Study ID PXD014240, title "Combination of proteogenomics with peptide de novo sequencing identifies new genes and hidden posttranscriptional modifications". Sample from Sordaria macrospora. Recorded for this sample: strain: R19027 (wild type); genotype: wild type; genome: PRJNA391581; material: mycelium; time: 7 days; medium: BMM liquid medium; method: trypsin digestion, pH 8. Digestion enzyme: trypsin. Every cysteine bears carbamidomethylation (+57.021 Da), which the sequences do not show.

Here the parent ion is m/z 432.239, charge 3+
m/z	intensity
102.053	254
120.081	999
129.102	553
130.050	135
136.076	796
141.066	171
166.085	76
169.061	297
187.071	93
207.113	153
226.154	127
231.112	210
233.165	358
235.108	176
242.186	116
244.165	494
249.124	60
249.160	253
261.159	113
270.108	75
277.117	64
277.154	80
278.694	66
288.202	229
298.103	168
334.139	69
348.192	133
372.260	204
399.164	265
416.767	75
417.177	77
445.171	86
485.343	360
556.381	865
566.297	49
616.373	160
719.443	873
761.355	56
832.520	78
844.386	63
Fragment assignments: y(2) +PK (244.165) | y(3) +K (372.260) | y(4) +L (485.343) | y(5) +A (556.381) | y(5)^2 (278.694) | y(6) +Y (719.443) | y(7) +L (832.520) | y(7)^2 (416.767) | b(2) +EG (187.071) | y(1)-18 (129.102) | y(2)-18 (226.154) | b(2)-18 (169.061) | b(3)-18 (298.103) | b(4)-18 (445.171) | internal YA-28 (207.113) | internal FL-28 (233.165) | internal YA (235.108) | internal LK (242.186) | internal EF-28 (249.124) | internal LY-28 (249.160) | internal FL (261.159) | internal EF (277.117) | internal LY (277.154) | internal GEF (334.139) | internal LYA (348.192) | immonium F (120.081) | immonium Y (136.076)
Likeliest peptide: EGEFLYALKPK
Posterior probability: 99%
Mods: none
Monoisotopic mass: 1293.6969 Da
Matched intensity: 81%
Backbone bonds with an ion: 7 of 10
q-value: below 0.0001
From protein: Vacuolar protein sorting-associated protein (SMACR_09548, A0A8S8ZY54)
Species: Sordaria macrospora
Order taken from the database: E1-G2, E3-F4, P10-K11